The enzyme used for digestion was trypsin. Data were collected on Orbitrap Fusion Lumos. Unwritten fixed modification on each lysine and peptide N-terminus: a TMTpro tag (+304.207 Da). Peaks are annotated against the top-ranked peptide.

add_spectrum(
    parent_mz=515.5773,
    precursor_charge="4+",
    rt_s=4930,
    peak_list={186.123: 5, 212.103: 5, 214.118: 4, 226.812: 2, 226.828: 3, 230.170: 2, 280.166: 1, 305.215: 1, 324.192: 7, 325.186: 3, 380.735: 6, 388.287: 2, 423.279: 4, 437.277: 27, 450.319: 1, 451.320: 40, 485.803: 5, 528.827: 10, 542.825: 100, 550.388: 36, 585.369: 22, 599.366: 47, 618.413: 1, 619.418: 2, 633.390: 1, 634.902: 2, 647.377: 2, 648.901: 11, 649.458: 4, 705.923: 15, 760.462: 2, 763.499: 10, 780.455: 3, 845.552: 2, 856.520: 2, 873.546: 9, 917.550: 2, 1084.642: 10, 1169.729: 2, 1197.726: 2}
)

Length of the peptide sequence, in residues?
Number of residues: 13.

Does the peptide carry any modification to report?
None.

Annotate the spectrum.
186.123 = VN-CO internal; 212.103 = PN internal; 214.118 = VN internal; 305.215 = intact tag; 324.192 = b3^2+; 325.186 = IPN internal; 380.735 = b4^2+; 437.277 = b5^2+; 451.320 = y1; 485.803 = b6^2+; 542.825 = b7^2+; 550.388 = y2; 585.369 = y8-NH3^2+; 599.366 = b8^2+; 647.377 = b3; 648.901 = b9^2+; 649.458 = y3; 705.923 = b10^2+; 760.462 = b4; 763.499 = y4; 845.552 = a5; 856.520 = b5-NH3; 873.546 = b5; 1084.642 = b7; 1169.729 = y8-NH3; 1197.726 = b8

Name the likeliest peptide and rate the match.
RADLIPNLVNVVK
Posterior probability: 0.99